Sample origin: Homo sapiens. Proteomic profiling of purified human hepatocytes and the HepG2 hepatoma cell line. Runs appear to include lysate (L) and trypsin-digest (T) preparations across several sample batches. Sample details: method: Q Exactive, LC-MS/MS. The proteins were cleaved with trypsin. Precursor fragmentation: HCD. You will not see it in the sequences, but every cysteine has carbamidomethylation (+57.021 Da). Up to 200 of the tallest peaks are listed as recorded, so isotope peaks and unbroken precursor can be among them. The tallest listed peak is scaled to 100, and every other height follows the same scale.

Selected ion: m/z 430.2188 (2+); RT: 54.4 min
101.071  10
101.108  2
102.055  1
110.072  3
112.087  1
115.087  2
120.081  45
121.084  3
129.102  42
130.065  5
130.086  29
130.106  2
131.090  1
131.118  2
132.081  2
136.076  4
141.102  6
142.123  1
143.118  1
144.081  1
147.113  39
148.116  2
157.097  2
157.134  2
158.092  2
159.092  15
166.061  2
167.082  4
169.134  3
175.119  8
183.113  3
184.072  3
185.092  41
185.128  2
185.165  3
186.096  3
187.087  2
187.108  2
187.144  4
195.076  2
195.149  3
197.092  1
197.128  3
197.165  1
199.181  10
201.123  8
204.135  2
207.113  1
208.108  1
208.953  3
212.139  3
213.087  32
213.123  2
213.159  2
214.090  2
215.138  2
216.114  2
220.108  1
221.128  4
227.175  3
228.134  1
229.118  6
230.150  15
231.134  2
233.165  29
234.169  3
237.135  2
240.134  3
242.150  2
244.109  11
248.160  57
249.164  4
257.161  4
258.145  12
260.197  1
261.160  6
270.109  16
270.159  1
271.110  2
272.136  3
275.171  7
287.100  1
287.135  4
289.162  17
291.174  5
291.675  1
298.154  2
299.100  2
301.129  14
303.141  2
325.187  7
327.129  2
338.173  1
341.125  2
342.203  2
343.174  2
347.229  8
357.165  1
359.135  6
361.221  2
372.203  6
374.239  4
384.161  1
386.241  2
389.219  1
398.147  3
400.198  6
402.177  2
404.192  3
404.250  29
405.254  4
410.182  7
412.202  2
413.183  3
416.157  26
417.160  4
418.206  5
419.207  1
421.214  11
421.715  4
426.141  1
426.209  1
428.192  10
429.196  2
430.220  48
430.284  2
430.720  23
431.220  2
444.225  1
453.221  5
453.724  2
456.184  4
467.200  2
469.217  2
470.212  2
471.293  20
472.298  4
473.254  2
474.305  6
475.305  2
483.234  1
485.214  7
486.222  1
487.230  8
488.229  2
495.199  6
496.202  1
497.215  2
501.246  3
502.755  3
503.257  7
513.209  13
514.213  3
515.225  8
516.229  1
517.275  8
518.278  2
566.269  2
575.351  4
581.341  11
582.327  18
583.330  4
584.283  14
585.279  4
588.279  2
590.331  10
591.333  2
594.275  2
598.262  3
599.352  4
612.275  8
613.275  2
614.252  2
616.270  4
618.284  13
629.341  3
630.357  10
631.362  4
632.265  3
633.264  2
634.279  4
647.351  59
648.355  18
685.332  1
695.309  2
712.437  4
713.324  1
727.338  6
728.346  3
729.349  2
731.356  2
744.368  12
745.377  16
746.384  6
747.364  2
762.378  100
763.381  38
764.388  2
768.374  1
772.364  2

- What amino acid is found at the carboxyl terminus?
  K, lysine.

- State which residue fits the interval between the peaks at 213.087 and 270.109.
  A difference of 57.022 is observed; it matches glycine (G), residue mass 57.021.

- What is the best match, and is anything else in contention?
  PDGWGVTK
Est. probability: 99%
Runners-up: -

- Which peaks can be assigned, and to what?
  y_1+ = 147.113; y_2+ = 248.160; y_3+ = 347.229; y_4+ = 404.250; y_5+ = 590.331; y_6+ = 647.351; y_7+ = 762.378; b_2+ = 213.087; b_3+ = 270.109; b_4+ = 456.184; b_5+ = 513.209; b_6+ = 612.275; b_7+ = 713.324; y_1-H2O+ = 129.102; y_1-NH3+ = 130.086; y_2-H2O+ = 230.150; y_2-NH3+ = 231.134; y_4-H2O+ = 386.241; y_6-H2O+ = 629.341; y_7-H2O+ = 744.368; b_2-H2O+ = 195.076; b_5-H2O+ = 495.199; b_7-H2O+ = 695.309; a_2+ = 185.092; a_4+ = 428.192; a_5+ = 485.214; a_6+ = 584.283; a_7+ = 685.332; parent-H2O++ = 421.214; parent++ = 430.220; int. GV = 157.097; int. VT-H2O = 183.113; int. VT = 201.123; int. GW-CO = 216.114; int. GVT-H2O = 240.134; int. GW = 244.109; int. GVT = 258.145; int. GWG = 301.129; int. WGV = 343.174; int. DGW = 359.135; int. GWGV = 400.198; int. DGWG = 416.157; int. WGVT = 444.225; K immonium = 101.108; W immonium = 159.092; y_1-H2O+ iso1 = 130.106; y_1-NH3+ iso1 = 131.090; y_1+ iso1 = 148.116; a_2+ iso1 = 186.096; b_2+ iso1 = 214.090; y_2+ iso1 = 249.164; b_3+ iso1 = 271.110; y_4+ iso1 = 405.254; int. DGWG iso1 = 417.160; parent-H2O++ iso1 = 421.715; a_4+ iso1 = 429.196; parent++ iso1 = 430.720; parent++ iso2 = 431.220; a_5+ iso1 = 486.222; b_5-H2O+ iso1 = 496.202; b_5+ iso1 = 514.213; y_5+ iso1 = 591.333; b_6+ iso1 = 613.275; y_6+ iso1 = 648.355; y_7+ iso1 = 763.381; y_7+ iso2 = 764.388

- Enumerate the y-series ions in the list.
  y1, y2, y3, y4, y5, y6 and y7.

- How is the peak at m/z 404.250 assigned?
  m/z: 404.250 | Ion: y_4+ | Description: the last 4 residues (GVTK), charge 1+

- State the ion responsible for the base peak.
  The signal at m/z 762.378 corresponds to y_7+, namely the last 7 residues (DGWGVTK), charge 1+.

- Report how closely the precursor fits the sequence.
  By calculation the m/z is 430.2191, which means an error of -0.6 ppm.